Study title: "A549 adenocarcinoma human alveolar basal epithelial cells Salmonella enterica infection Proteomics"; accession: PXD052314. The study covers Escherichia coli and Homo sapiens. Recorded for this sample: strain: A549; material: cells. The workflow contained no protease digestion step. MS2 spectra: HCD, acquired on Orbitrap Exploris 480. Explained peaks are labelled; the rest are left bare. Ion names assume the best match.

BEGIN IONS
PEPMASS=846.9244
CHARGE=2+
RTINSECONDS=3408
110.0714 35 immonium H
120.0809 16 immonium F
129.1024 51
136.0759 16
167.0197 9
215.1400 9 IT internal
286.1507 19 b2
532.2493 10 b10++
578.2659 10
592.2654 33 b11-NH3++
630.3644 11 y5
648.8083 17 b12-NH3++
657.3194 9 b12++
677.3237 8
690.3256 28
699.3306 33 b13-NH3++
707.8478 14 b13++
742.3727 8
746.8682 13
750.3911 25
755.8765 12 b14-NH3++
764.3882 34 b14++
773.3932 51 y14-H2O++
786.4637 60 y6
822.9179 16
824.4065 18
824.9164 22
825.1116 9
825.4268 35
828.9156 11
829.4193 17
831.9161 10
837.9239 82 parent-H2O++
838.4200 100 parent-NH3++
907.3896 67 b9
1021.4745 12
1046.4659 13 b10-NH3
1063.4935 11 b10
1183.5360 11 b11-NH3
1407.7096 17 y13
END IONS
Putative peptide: (+42.01)-SRGSSAGFDRHITIF - 90%
Mods: acetylation on the N-terminus | Precursor mass error: -2.2 ppm | Matched intensity: 68% | Backbone bonds with an ion: 6 of 14 | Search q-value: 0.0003 | Species: Homo sapiens | Order taken from the database: S1-R2, G3-D9, H11-I12